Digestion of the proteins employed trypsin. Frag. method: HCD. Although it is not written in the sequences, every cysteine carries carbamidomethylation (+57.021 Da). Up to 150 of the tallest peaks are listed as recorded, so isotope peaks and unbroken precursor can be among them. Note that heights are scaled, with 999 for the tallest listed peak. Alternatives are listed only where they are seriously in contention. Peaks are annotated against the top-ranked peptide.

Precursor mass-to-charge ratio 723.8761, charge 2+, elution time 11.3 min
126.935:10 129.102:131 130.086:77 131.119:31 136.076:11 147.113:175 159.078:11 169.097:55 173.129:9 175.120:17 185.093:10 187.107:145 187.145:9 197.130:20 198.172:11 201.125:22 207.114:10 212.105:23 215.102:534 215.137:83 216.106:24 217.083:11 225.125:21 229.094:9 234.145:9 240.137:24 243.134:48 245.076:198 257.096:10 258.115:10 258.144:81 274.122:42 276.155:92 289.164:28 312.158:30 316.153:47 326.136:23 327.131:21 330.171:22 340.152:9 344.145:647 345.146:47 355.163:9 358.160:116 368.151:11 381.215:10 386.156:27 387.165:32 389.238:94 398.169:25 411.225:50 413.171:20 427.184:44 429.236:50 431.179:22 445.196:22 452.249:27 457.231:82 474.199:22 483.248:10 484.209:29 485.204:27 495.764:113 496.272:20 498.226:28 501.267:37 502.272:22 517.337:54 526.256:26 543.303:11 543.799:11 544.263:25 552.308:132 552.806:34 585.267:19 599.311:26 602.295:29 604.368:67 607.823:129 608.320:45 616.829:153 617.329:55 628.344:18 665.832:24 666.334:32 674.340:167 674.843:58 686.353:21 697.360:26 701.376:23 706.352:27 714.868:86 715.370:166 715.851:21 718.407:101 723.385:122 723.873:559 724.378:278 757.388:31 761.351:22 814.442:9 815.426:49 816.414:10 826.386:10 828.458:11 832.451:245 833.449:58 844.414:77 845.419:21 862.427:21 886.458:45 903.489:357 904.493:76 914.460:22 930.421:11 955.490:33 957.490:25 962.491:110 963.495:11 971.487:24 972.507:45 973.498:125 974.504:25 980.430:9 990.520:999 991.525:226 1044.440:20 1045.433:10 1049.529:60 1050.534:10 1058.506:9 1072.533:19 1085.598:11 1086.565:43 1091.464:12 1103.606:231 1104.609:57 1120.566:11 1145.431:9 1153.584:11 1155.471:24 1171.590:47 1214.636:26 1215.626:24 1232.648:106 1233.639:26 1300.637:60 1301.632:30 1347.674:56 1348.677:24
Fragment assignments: 147.113 is y1, 276.155 is y2, 389.238 is y3, 517.337 is y4, 604.368 is y5, 718.407 is y6, 832.451 is y7, 903.489 is y8, 452.249 is y8²⁺, 990.520 is y9, 495.764 is y9²⁺, 1103.606 is y10, 552.308 is y10²⁺, 1232.648 is y11, 616.829 is y11²⁺, 1347.674 is y12, 674.340 is y12²⁺, 215.102 is b2, 344.145 is b3, 457.231 is b4, 544.263 is b5, 930.421 is b9, 1058.506 is b10, 1171.590 is b11, 1300.637 is b12, 129.102 is y1-H2O, 130.086 is y1-NH3, 258.144 is y2-H2O, 701.376 is y6-NH3, 814.442 is y7-H2O, 815.426 is y7-NH3, 886.458 is y8-NH3, 972.507 is y9-H2O, 973.498 is y9-NH3, 1085.598 is y10-H2O, 543.303 is y10-H2O²⁺, 1214.636 is y11-H2O, 607.823 is y11-H2O²⁺, 665.832 is y12-NH3²⁺, 326.136 is b3-H2O, 526.256 is b5-H2O, 1153.584 is b11-H2O, 187.107 is a2, 316.153 is a3, 429.236 is a4, 714.868 is precursor-H2O²⁺, 723.873 is precursor²⁺, 159.078 is int(SA), 173.129 is int(LS-CO), 201.125 is int(LS), 215.137 is int(EL-CO), 217.083 is int(DE-CO), 225.125 is int(EL-H2O), 229.094 is int(NN), 243.134 is int(EL), 245.076 is int(DE), 340.152 is int(DEL-H2O), 358.160 is int(DEL), 387.165 is int(SANN), 445.196 is int(DELS), 216.106 is b2 iso1, 345.146 is b3 iso1, 552.806 is y10²⁺ iso1, 608.320 is y11-H2O²⁺ iso1, 617.329 is y11²⁺ iso1, 666.334 is y12-NH3²⁺ iso1, 674.843 is y12²⁺ iso1, 724.378 is precursor²⁺ iso1, 833.449 is y7 iso1, 904.493 is y8 iso1, 974.504 is y9-NH3 iso1, 991.525 is y9 iso1, 1104.609 is y10 iso1, 1301.632 is b12 iso1, 1348.677 is y12 iso1
Candidate sequences:
  VDELSANNSKLEK - very strong, 99%
Modifications: none
Formula: C60H103N17O24
Mass error: +1.0 ppm
Matched intensity: 80%
Neutral mass: 1445.738 Da
Residues the ladder does not order: none